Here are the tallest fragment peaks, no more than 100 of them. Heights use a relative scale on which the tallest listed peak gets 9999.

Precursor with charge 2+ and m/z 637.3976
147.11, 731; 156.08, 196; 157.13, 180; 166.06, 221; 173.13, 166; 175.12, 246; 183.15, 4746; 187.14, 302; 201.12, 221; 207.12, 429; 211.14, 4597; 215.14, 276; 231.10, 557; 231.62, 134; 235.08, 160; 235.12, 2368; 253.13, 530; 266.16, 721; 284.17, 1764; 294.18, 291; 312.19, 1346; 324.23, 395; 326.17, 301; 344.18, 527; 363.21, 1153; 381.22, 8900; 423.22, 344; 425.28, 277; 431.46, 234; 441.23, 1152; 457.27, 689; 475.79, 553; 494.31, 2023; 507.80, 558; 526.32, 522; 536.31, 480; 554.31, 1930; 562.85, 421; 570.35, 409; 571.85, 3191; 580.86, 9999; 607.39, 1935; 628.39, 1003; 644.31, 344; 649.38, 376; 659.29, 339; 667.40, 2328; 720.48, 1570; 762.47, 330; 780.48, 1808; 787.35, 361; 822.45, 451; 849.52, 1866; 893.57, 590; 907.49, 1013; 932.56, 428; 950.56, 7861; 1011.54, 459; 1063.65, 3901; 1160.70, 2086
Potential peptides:
- IPLTELLLPHK (secure)
Chemical formula: C61H104N14O15 | Explained intensity: 91% | Backbone bonds with an ion: 10 of 10 | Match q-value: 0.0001 | Measured neutral mass: 1272.781 Da
Ions assigned:
580.86 y10 2+
381.22 y3
950.56 y8
183.15 a2
211.14 b2
1063.65 y9
571.85 y10-H2O 2+
235.12 int PH
667.40 b6
1160.70 y10
494.31 y4
607.39 y5
554.31 b5
849.52 y7
780.48 b7
284.17 y2
720.48 y6
312.19 int PLT
363.21 y3-H2O
441.23 int PLTE
628.39 parent-H2O 2+
147.11 y1
266.16 y2-H2O
457.27 int LTEL
893.57 b8
231.10 int TE
475.79 y8 2+
344.18 int LTE
526.32 a5
536.31 b5-H2O
207.12 int PH-CO
932.56 y8-H2O
324.23 b3
762.47 b7-H2O
187.14 int LT-CO
326.17 int LTE-H2O
294.18 int PLT-H2O
215.14 int LT

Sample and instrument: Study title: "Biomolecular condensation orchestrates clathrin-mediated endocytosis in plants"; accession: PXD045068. The sample was prepared from Arabidopsis thaliana. Recorded for this sample: strain: PSB-D; material: cell suspension culture. The peptides result from digestion with trypsin. Recorded on Q Exactive.